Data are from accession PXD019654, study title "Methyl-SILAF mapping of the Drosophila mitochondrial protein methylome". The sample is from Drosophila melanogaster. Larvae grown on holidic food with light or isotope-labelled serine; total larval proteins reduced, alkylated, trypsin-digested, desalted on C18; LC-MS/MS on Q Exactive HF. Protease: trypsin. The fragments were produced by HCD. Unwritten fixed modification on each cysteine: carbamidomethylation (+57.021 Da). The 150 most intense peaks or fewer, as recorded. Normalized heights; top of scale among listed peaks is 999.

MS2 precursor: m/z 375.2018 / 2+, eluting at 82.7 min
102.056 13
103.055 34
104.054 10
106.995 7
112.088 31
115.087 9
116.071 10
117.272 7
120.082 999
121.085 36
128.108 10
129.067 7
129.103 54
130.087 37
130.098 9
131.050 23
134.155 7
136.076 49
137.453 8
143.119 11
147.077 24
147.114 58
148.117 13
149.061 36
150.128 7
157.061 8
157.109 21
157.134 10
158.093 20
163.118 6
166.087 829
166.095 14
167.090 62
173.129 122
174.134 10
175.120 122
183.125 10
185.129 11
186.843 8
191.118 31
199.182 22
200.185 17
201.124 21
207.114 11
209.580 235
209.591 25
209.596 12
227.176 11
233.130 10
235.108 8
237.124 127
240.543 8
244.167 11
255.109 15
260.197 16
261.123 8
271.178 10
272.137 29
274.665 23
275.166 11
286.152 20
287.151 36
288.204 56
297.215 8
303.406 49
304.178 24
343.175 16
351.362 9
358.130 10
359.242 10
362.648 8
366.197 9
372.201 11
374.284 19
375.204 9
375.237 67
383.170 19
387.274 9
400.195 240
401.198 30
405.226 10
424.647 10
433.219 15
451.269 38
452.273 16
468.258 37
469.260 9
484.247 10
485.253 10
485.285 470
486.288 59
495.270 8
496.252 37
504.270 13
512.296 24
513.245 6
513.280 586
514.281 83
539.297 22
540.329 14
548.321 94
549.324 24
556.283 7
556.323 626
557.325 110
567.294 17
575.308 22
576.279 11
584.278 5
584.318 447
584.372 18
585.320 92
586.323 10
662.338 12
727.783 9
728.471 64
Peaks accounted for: y1 +F = 166.087, y2 +A = 237.124, b2 +RD = 272.137, b3 +A = 343.175, b4 +G = 400.195, b5 +L = 513.280, b6 +A = 584.318, b2-NH3 = 255.109, b4-NH3 = 383.170, b5-H2O = 495.270, b5-NH3 = 496.252, b6-NH3 = 567.294, a4 = 372.201, a5 = 485.285, a6 = 556.323, precursor-H2O++ = 366.197, precursor++ = 375.204, internal-AG = 129.067, internal-LA-CO = 157.134, internal-LA = 185.129, Imm-R-NH3 = 112.088, Imm-F = 120.082, Imm-F 13C = 121.085, y1 13C = 167.090, b4 13C = 401.198, a5 13C = 486.288, b5 13C = 514.281, a6 13C = 557.325, b6 13C = 585.320, b6 13C2 = 586.323
Candidate: RDAGLAF (prob. 95%)
Calculated mass: 748.3868 Da; Mass error: +3.0 ppm; Intensity explained: 71%; Bond coverage: 5 of 6; Taxon: Drosophila melanogaster; Cleavage: one end was not made by the enzyme; Residues whose order the peaks leave open: R1-D2